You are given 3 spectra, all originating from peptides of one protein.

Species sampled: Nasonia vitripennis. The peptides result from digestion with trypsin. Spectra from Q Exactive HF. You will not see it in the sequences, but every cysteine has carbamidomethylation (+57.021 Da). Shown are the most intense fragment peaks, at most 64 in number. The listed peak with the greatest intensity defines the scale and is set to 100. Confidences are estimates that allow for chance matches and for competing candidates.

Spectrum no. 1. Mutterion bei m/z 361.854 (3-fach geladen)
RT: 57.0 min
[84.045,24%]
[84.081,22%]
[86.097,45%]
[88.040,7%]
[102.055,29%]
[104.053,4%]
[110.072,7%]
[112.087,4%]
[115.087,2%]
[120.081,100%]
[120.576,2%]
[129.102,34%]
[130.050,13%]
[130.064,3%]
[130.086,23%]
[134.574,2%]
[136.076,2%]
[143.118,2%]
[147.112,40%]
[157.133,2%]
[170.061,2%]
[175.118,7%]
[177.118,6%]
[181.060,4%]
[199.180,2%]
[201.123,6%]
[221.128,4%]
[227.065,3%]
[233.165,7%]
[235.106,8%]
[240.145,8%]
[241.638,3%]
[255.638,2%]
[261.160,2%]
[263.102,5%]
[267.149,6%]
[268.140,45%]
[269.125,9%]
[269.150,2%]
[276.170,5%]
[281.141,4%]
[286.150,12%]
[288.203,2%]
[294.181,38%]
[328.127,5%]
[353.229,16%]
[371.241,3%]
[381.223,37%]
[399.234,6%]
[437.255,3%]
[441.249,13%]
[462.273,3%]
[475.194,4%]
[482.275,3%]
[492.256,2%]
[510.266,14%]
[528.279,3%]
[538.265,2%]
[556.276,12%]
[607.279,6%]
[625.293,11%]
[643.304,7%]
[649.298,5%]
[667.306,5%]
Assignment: ERLEDFFK [confident]
Explained peaks: 147.112 is y1, 294.181 is y2, 441.249 is y3, 221.128 is y3++, 556.276 is y4, 286.150 is b2, 399.234 is b3, 528.279 is b4, 643.304 is b5, 129.102 is y1-H2O, 130.086 is y1-NH3, 276.170 is y2-H2O, 538.265 is y4-H2O, 667.306 is y5-H2O, 268.140 is b2-H2O, 269.125 is b2-NH3, 134.574 is b2-H2O++, 381.223 is b3-H2O, 510.266 is b4-H2O, 255.638 is b4-H2O++, 625.293 is b5-H2O, 102.055 is a1, 371.241 is a3, 235.106 is int(DF-CO), 263.102 is int(DF), 84.045 is imm. E-H2O, 84.081 is imm. K-NH3, 86.097 is imm. L/I, 88.040 is imm. D, 112.087 is imm. R-NH3, 120.081 is imm. F

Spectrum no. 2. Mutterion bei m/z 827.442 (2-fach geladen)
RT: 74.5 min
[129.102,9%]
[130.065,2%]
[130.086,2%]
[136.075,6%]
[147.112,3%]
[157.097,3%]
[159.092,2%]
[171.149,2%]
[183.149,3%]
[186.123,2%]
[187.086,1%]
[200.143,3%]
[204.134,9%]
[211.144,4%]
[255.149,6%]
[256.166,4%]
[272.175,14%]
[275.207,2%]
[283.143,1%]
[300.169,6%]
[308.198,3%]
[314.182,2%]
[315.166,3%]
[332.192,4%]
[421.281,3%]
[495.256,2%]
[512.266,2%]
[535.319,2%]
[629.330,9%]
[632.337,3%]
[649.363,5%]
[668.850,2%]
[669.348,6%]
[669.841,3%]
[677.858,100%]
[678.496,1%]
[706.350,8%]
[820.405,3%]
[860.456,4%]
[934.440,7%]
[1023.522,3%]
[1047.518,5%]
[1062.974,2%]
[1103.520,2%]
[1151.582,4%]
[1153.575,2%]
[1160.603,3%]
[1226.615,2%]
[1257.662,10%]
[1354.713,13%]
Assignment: WLPPLINNPNYQGK [confident]
Explained peaks: 147.112 is y1, 204.134 is y2, 332.192 is y3, 495.256 is y4, 706.350 is y6, 934.440 is y8, 1047.518 is y9, 1160.603 is y10, 1257.662 is y11, 629.330 is y11++, 1354.713 is y12, 677.858 is y12++, 300.169 is b2, 129.102 is y1-H2O, 130.086 is y1-NH3, 186.123 is y2-H2O, 314.182 is y3-H2O, 315.166 is y3-NH3, 669.348 is y12-NH3++, 272.175 is a2, 183.149 is int(LP-CO), 211.144 is int(LP), 308.198 is int(LPP), 421.281 is int(LPPL), 535.319 is int(PPLIN), 649.363 is int(PPLINN), 136.075 is imm. Y, 159.092 is imm. W

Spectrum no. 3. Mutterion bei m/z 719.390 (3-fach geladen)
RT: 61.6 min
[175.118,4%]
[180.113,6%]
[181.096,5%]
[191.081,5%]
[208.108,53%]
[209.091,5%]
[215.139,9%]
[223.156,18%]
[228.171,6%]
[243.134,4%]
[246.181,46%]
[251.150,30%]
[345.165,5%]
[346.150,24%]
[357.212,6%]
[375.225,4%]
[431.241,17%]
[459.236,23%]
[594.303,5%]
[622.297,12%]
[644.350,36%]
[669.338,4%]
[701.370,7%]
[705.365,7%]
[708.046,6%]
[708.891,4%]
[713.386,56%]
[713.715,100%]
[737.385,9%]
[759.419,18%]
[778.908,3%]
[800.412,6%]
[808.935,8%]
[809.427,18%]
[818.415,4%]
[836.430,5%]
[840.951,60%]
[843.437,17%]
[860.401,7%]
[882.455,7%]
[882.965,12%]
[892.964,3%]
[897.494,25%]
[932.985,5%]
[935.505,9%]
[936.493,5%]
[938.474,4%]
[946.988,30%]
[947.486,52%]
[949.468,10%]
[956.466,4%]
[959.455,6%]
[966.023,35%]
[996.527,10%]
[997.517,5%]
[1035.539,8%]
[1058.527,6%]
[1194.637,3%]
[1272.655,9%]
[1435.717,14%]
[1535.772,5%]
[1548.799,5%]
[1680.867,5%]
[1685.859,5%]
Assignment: QPHLYTLVVRPDNTFEVK [confident]
Explained peaks: 246.181 is y2, 375.225 is y3, 737.385 is y6, 949.468 is y8, 708.891 is y12++, 759.419 is y13++, 840.951 is y14++, 897.494 is y15++, 966.023 is y16++, 644.350 is y16+++, 228.171 is y2-H2O, 357.212 is y3-H2O, 594.303 is y10-NH3++, 208.108 is b2-H2O, 209.091 is b2-NH3, 345.165 is b3-H2O, 346.150 is b3-NH3, 459.236 is b4-NH3, 622.297 is b5-NH3, 836.430 is b7-NH3, 935.505 is b8-NH3, 808.935 is b14-H2O++, 809.427 is b14-NH3++, 882.455 is b15-H2O++, 882.965 is b15-NH3++, 946.988 is b16-H2O++, 947.486 is b16-NH3++, 996.527 is b17-H2O++, 713.386 is prec-H2O+++, 713.715 is prec-NH3+++, 215.139 is int(TL), 223.156 is int(HL-CO), 251.150 is int(HL)

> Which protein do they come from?
Calnexin (100124226, A0A7M7QIR3).

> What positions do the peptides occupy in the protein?
ERLEDFFK (216-223), QPHLYTLVVRPDNTFEVK (226-243), WLPPLINNPNYQGK (375-388).

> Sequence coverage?
40 of its 571 residues (7%).